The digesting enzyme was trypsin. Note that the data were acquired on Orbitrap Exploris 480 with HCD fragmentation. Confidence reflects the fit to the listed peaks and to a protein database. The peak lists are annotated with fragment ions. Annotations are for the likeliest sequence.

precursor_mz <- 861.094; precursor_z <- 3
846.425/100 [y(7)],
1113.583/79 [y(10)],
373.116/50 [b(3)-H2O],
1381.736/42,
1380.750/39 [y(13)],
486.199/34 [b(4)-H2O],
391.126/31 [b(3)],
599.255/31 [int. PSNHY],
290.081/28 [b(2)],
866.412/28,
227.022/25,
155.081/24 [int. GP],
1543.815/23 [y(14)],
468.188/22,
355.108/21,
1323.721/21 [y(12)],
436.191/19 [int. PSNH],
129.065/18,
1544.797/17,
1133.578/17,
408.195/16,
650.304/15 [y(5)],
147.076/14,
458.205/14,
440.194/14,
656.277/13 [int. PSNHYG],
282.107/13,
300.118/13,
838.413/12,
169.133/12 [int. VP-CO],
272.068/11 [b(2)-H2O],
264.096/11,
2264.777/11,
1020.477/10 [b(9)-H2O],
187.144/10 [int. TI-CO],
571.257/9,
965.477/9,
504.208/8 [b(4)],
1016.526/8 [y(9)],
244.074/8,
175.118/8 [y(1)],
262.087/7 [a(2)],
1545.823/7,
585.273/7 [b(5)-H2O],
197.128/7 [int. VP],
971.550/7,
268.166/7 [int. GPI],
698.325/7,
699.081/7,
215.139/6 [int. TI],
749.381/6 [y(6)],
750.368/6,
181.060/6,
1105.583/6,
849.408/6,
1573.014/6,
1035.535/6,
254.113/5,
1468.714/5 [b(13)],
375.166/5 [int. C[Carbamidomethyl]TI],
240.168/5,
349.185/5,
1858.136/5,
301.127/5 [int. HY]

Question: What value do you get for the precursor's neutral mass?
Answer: It is 2580.260 Da, since (m/z − 1.00728) × 3 gives that value.

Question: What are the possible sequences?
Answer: EC[Carbamidomethyl]TIVPSNHYGPIPGIPVGTMWR (99%)

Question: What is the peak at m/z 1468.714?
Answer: The annotation at m/z 1468.714 is b(13), which stands for the first 13 residues (ECTIVPSNHYGPI), charge 1+.

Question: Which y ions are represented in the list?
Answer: y1, y5, y6, y7, y9, y10, y12, y13 and y14.